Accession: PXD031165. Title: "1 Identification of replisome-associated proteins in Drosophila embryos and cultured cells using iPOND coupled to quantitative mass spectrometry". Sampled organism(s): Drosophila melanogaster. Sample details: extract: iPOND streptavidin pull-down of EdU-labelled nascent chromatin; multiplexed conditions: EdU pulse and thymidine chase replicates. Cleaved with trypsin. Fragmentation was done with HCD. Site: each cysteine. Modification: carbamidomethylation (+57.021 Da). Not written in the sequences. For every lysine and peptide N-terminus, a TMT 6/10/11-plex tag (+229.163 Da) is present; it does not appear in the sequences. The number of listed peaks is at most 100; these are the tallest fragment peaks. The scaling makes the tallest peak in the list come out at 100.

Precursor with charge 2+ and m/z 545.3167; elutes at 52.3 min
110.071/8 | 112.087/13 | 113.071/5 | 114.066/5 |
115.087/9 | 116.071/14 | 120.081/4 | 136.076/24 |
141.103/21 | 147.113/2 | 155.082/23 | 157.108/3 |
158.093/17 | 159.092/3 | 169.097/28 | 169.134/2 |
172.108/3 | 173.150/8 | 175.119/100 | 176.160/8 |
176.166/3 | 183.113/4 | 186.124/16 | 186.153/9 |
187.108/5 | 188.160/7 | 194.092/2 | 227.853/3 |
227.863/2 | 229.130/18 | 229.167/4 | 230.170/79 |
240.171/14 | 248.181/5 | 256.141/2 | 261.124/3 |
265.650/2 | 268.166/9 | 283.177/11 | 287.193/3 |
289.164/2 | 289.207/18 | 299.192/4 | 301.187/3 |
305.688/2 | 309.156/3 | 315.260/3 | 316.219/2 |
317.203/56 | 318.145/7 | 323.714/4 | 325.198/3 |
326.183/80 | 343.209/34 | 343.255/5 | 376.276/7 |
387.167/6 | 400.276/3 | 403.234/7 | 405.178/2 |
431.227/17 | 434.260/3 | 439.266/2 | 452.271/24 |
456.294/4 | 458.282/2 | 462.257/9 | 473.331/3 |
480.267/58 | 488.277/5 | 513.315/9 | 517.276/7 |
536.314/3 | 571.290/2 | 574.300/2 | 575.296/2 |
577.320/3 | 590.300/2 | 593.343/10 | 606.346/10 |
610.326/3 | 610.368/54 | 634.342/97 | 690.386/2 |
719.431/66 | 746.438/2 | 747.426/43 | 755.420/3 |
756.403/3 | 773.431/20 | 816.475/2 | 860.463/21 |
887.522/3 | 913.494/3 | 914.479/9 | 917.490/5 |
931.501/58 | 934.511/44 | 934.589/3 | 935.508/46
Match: SYPGIPAR
Estimated confidence: 0.99
Formula: C47[13C]4H81N12[15N]O13; Theoretical neutral mass: 1088.6181 Da; Mass error: +0.7 ppm; Backbone bonds with an ion: 6 of 7; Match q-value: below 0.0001; From protein: Isocitrate dehydrogenase (NAD(+)) 3 non-catalytic subunit gamma, isoform A (Idh3g, Q8MT18); Taxon: Drosophila melanogaster; Observed mass: 1088.619 Da
Ions assigned:
imm. R-NH3 112.087
imm. Y 136.076
internal-PA-CO 141.103
internal-PG 155.082
y1-H2O 157.108
y1-NH3 158.093
internal-PA 169.097
y1 175.119
y2-NH3 229.130
cleaved tag 230.170
internal-YP 261.124
internal-PGI 268.166
a1 289.207
y6^2 305.688
b1 317.203
internal-YPG 318.145
y3-H2O 325.198
y3-NH3 326.183
y3 343.209
internal-YPGI 431.227
y4-NH3 439.266
a2 452.271
y4 456.294
b2-H2O 462.257
b2 480.267
y5 513.315
p-H2O^2 536.314
b3 577.320
y6-NH3 593.343
a4 606.346
y6 610.368
b4 634.342
a5 719.431
b5 747.426
y7-NH3 756.403
y7 773.431